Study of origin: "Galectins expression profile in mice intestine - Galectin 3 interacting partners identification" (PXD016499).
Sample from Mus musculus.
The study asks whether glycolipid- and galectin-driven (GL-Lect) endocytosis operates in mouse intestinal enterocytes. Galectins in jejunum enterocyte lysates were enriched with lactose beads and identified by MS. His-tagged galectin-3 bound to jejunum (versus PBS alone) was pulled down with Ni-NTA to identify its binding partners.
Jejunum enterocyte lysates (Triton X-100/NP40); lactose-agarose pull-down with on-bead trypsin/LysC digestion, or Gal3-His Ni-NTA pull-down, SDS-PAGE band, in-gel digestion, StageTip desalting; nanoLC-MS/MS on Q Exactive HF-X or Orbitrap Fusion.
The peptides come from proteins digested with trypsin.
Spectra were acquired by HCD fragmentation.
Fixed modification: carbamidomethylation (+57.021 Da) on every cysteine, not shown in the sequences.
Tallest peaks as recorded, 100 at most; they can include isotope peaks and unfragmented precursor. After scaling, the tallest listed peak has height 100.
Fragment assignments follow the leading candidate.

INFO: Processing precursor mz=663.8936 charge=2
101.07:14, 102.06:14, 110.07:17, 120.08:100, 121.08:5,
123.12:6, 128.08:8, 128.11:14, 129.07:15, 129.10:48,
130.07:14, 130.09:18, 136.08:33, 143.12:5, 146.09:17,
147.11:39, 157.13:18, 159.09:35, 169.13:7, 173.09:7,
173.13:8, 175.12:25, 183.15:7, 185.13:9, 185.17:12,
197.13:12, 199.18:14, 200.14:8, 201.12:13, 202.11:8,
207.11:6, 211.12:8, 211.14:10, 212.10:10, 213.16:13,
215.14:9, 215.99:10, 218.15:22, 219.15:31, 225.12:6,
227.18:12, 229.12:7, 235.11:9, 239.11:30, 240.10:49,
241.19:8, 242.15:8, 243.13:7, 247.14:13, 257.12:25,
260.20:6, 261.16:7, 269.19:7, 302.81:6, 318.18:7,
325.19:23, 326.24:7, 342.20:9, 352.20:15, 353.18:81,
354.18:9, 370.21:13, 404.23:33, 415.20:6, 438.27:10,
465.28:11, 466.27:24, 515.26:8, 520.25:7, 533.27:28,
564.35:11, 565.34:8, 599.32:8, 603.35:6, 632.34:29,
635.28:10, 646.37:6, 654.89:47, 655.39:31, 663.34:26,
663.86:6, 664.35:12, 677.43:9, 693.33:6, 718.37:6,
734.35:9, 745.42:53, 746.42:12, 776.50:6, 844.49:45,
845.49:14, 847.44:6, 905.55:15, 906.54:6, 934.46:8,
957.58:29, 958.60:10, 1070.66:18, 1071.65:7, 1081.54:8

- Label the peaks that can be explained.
  147.11: y1, 218.15: y2, 404.23: y3, 533.27: y4, 632.34: y5, 745.42: y6, 844.49: y7, 957.58: y8, 1070.66: y9, 257.12: b2, 370.21: b3, 129.10: y1-H2O, 130.09: y1-NH3, 200.14: y2-H2O, 201.12: y2-NH3, 515.26: y4-H2O, 239.11: b2-H2O, 240.10: b2-NH3, 352.20: b3-H2O, 353.18: b3-NH3, 465.28: b4-H2O, 466.27: b4-NH3, 564.35: b5-H2O, 565.34: b5-NH3, 677.43: b6-H2O, 776.50: b7-H2O, 905.55: b8-H2O, 906.54: b8-NH3, 101.07: a1, 654.89: precursor-H2O 2+, 185.17: int(LV-CO), 199.18: int(LL-CO), 213.16: int(LV), 227.18: int(LL), 229.12: int(VE), 242.15: int(QL), 326.24: int(LLV), 342.20: int(LVE), 415.20: int(VEW), 102.06: imm. E, 159.09: imm. W, 354.18: b3-NH3 isotope, 655.39: precursor-H2O 2+ isotope, 746.42: y6 isotope, 845.49: y7 isotope

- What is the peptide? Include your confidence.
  {"QQLLVLVEWAK": "high"}